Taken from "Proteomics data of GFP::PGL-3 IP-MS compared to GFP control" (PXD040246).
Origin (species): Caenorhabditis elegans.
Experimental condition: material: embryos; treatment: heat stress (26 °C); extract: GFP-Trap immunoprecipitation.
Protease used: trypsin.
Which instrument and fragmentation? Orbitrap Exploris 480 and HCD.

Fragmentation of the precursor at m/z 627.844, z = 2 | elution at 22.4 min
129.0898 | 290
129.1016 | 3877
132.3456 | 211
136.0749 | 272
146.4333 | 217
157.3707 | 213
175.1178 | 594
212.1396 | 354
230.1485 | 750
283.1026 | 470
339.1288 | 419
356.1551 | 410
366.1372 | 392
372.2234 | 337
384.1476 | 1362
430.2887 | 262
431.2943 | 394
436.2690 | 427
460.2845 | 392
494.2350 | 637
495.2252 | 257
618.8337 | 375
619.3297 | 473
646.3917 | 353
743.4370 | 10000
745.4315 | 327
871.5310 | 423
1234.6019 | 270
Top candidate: (-17.03)-QGNTKPSVATLR, high
Molecular formula: C53H91N17O18
Bonds covered: 6 of 11
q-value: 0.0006
Source protein: Putative aminopeptidase W07G4.4 (lap-2, Q27245)
Residues: 450-461
Species: Caenorhabditis elegans
Measured neutral mass: 1253.673 Da
Fragment assignments: y7 743.44, b4 384.15, internal TK 230.15, b5-H2O 494.24, y1 175.12, precursor-NH3(2+) 619.33, b3 283.10, y8(2+) 436.27, y8 871.53, a4 356.16, b4-H2O 366.14, y4 460.28, precursor-H2O(2+) 618.83, internal TK-H2O 212.14, y6 646.39, y7(2+) 372.22